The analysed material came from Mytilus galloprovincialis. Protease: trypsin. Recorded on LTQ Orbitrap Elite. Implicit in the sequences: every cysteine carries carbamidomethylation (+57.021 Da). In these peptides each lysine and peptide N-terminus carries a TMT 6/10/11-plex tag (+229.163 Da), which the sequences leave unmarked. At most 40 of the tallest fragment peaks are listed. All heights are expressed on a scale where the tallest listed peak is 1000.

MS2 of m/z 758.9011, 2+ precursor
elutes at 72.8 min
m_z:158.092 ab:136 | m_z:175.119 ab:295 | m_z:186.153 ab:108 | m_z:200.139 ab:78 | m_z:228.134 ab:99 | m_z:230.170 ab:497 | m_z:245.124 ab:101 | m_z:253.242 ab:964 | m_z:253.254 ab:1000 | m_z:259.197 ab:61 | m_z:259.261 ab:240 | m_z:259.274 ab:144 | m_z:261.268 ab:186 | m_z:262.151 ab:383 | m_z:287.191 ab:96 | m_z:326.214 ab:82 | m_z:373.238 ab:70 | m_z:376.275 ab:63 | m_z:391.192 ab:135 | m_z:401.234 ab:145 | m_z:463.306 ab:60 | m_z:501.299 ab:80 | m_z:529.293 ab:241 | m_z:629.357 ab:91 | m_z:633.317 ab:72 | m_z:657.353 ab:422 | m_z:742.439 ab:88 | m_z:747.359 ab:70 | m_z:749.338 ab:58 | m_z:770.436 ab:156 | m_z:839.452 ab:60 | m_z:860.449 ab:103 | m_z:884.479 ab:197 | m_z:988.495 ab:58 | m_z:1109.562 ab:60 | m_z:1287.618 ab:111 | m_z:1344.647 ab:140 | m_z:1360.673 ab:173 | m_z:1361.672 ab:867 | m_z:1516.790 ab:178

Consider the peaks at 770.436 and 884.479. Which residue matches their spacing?
The peaks are 114.043 apart, matching asparagine (N) with residue mass 114.043.

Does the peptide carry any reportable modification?
No reportable modification.

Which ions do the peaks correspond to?
175.119,y1 +R
262.151,y2 +S
391.192,y3 +E
633.317,y5 +LE
747.359,y6 +N
860.449,y7 +L
988.495,y8 +Q
287.191,b1 +G
401.234,b2 +N
529.293,b3 +Q
657.353,b4 +Q
770.436,b5 +L
884.479,b6 +N
158.092,y1-NH3
245.124,y2-NH3
259.197,a1
373.238,a2
501.299,a3
629.357,a4
742.439,a5
1516.790,parent
230.170,intact tag

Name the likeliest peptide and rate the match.
GNQQLNLEESR
Conf.: near certain, 99%
Close rivals: -

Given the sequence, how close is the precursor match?
+2.1 ppm, based on a calculated m/z of 758.8995.

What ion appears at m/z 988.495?
The peak at m/z 988.495 is the ion y8, which here means the last 8 residues (QLNLEESR), charge 1+.